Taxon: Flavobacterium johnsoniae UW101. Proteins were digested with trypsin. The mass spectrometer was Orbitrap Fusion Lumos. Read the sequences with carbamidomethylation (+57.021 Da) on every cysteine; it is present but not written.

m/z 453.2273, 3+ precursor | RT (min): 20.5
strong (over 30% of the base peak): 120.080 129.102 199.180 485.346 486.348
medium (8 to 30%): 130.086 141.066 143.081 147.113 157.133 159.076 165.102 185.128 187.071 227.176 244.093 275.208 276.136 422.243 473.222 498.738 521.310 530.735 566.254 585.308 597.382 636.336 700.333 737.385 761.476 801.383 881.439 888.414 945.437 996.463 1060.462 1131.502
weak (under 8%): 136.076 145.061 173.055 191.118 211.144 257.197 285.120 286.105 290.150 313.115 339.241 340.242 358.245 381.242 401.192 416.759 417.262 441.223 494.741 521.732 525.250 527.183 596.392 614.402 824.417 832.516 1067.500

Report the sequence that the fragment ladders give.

The precursor at m/z 453.2273 with charge 3+ has a neutral mass of 1356.660 Da.

y ions, from the C-terminus, starting at water plus a proton (19.018):
y1 147.113: +128.095 = K
y2 275.208: +128.095 = K
y3 422.243: +147.035 = M(+15.99)
y4 585.308: +163.065 = Y
y5 700.333: +115.025 = D
y6 801.383: +101.050 = T
y7 888.414: +87.031 = S
y8 945.437: +57.023 = G
y9 1060.462: +115.025 = D
y10 1131.502: +71.040 = A
Final y -> MH+: 226.17 = tentatively L/I + L/I

That gives [gap 226.17]ADGSTDYM(ox)KK; these steps do not settle the rest.

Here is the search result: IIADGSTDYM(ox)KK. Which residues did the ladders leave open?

II weighs 226.168, for the gap of 226.17.
Calculated mass 1356.660 Da; observed 1356.660 Da.

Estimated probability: 99%
Peak annotations:
- y1-H2O, 129.102
- y1-NH3, 130.086
- Imm-Y, 136.076
- y1, 147.113
- a2, 199.180
- b2, 227.176
- internal-ADG, 244.093
- y2-H2O, 257.197
- y2, 275.208
- y3-CH4SO, 358.245
- y6++, 401.192
- y3, 422.243
- y8-CH4SO++, 441.223
- y8++, 473.222
- y9-CH4SO++, 498.738
- y4-CH4SO, 521.310
- y9-H2O++, 521.732
- internal-TDYM(ox), 527.183
- y9++, 530.735
- y10++, 566.254
- y4, 585.308
- y5-CH4SO, 636.336
- y5, 700.333
- y6-CH4SO, 737.385
- y6, 801.383
- y7-CH4SO, 824.417
- y8-CH4SO, 881.439
- y7, 888.414
- y8, 945.437
- y9-CH4SO, 996.463
- y9, 1060.462
- y10-CH4SO, 1067.500
- y10, 1131.502